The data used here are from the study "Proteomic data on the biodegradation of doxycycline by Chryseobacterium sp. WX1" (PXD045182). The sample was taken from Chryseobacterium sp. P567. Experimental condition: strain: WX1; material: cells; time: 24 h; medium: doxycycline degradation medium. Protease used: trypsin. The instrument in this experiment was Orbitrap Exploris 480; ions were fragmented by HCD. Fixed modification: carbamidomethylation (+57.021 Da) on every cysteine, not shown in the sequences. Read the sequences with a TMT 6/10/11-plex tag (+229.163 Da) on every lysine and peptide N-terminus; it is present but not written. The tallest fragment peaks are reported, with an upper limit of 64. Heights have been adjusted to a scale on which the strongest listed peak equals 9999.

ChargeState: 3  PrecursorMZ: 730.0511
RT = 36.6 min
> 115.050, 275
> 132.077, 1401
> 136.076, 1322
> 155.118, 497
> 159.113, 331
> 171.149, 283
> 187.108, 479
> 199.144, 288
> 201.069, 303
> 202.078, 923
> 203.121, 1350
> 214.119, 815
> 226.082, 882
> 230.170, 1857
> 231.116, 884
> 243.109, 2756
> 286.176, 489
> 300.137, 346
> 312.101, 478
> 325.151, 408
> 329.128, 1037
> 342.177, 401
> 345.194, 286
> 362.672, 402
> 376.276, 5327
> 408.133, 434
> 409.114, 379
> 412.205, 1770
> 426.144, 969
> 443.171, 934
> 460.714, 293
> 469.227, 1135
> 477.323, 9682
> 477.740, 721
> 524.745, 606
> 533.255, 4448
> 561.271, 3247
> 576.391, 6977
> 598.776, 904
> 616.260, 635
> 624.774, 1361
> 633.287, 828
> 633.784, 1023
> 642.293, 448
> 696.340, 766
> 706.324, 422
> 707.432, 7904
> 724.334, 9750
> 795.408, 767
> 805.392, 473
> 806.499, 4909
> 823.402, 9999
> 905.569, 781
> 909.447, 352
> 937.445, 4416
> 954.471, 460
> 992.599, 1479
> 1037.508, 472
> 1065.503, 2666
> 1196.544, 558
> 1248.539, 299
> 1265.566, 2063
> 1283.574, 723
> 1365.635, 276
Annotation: [(376.28, "y1+"), (477.32, "y2+"), (576.39, "y3+"), (707.43, "y4+"), (806.50, "y5+"), (905.57, "y6+"), (992.60, "y7+"), (345.19, "b1+"), (561.27, "b3+"), (724.33, "b4+"), (823.40, "b5+"), (937.45, "b6+"), (1065.50, "b7+"), (1196.54, "b8+"), (1283.57, "b9+"), (706.32, "b4-H2O+"), (805.39, "b5-H2O+"), (1265.57, "b9-H2O+"), (696.34, "a4+"), (795.41, "a5+"), (909.45, "a6+"), (1037.51, "a7+"), (159.11, "internal SV-CO"), (171.15, "internal VV-CO"), (187.11, "internal SV"), (199.14, "internal VV"), (203.12, "internal VM-CO"), (214.12, "internal VN"), (231.12, "internal VM"), (243.11, "internal NQ"), (286.18, "internal SVV"), (342.18, "internal VNQ"), (136.08, "imm. Y"), (230.17, "whole tag")]
Interpretation: DSEYVNQMSVVMVTK (near certain)
Mods: only the fixed ones
Explained intensity: 77%
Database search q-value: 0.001
Measured neutral mass: 2187.131 Da
Order not shown by the fragments: S2-E3